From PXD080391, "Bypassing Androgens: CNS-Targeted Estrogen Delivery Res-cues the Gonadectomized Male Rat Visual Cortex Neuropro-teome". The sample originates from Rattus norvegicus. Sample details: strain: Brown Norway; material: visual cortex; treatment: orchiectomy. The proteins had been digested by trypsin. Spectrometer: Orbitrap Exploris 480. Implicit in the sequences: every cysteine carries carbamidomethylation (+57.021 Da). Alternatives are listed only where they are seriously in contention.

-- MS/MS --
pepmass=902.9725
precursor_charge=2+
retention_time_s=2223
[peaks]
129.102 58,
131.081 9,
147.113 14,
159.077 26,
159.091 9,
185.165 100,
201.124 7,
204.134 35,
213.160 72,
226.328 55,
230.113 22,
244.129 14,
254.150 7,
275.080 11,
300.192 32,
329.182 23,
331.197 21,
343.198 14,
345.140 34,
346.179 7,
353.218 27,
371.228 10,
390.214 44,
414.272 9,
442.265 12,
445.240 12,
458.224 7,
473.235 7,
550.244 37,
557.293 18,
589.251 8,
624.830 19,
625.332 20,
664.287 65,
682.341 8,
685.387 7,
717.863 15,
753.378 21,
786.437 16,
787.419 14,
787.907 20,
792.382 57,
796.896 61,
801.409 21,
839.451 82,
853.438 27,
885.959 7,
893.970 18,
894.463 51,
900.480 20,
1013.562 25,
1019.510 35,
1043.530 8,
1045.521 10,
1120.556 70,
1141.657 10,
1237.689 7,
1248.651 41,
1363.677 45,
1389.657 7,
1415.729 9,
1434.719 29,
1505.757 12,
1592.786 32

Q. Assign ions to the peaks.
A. 129.102 y1-H2O+ | 131.081 internal SA-CO | 147.113 y1+ | 159.077 internal SA | 159.091 immonium W | 185.165 a2+ | 201.124 internal LS | 204.134 y2+ | 213.160 b2+ | 230.113 internal SAA | 244.129 internal DK | 275.080 internal NC | 300.192 b3+ | 329.182 internal TNI | 343.198 internal LSAA | 345.140 internal SAAD | 353.218 b4-H2O+ | 371.228 b4+ | 390.214 y3+ | 414.272 a5+ | 442.265 b5+ | 550.244 y4+ | 557.293 b6+ | 589.251 internal KNCW | 624.830 y10++ | 625.332 y10++ 13C | 664.287 y5+ | 682.341 y11++ | 685.387 b7+ | 717.863 y12++ | 753.378 y13++ | 786.437 b8+ | 792.382 y6+ | 796.896 y14++ | 801.409 b14++ | 853.438 y15++ | 893.970 prec-H2O++ | 894.463 prec-NH3++ | 900.480 b9+ | 1013.562 b10+ | 1019.510 y8+ | 1120.556 y9+ | 1141.657 b11+ | 1237.689 b12-H2O+ | 1248.651 y10+ | 1363.677 y11+ | 1415.729 b13+ | 1434.719 y12+ | 1505.757 y13+ | 1592.786 y14+

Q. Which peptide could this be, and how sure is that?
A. VLSAADKTNIKNCWGK [99%]

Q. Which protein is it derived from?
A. Hemoglobin alpha, adult chain 3 (Hba-a3, Q63910), residues 2 to 17; it is shared, with other genes numbering 2.

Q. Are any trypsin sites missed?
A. The sequence shows 2: after K7 and K11.

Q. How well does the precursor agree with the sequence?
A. Since the calculated m/z is 902.9724, the error works out to +0.2 ppm.